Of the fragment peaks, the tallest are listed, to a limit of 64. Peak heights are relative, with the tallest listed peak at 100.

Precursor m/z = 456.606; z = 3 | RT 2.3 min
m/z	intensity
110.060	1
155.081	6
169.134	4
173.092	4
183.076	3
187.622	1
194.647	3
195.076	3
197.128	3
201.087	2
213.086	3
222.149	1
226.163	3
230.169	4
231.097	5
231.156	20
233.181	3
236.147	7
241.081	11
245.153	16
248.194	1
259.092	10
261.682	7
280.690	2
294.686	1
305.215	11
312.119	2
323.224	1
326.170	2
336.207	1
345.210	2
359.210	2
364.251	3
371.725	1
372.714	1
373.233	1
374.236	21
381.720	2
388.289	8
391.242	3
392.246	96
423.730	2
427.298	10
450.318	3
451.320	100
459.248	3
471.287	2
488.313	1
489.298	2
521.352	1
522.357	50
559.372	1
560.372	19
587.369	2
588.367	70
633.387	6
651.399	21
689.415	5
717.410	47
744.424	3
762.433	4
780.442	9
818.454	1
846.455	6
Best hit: (+304.21)-SPVEEAK(+304.21)
Chance of being right: 99%
Modified residues: a TMTpro tag on the N-terminus and a TMTpro tag on K7 | Chemical formula: C48[13C]14H104N10[15N]4O19 | Calculated mass: 1366.7953 Da | Cleavages seen: 6 of 6 | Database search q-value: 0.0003 | Taxon: Homo sapiens
Matched peaks: 451.320 y1 +K(+304.21), 226.163 y1++, 522.357 y2 +A, 261.682 y2++, 651.399 y3 +E, 780.442 y4 +E, 392.246 b1 +(+304.21)-S, 489.298 b2 +P, 588.367 b3 +V, 717.410 b4 +E, 846.455 b5 +E, 633.387 y3-H2O, 762.433 y4-H2O, 381.720 y4-H2O++, 471.287 b2-H2O, 364.251 a1, 560.372 a3, 689.415 a4, 818.454 a5, 169.134 int. PV-CO, 173.092 int. EA-CO, 183.076 int. EA-H2O, 197.128 int. PV, 201.087 int. EA, 231.097 int. EE-CO, 241.081 int. EE-H2O, 259.092 int. EE, 326.170 int. PVE, 305.215 cleaved tag

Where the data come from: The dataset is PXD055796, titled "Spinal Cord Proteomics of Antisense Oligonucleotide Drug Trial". The biological source of the sample is Homo sapiens. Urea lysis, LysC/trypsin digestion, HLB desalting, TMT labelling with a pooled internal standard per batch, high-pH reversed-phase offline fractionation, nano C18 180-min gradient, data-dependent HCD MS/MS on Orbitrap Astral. Conditions of this sample: run type: fraction series; material: spinal cord tissue; extract: high-pH reversed-phase peptide fraction; fraction: 62. Peptides were produced with trypsin as the protease. Mass spectrometer Orbitrap Astral, fragmentation HCD.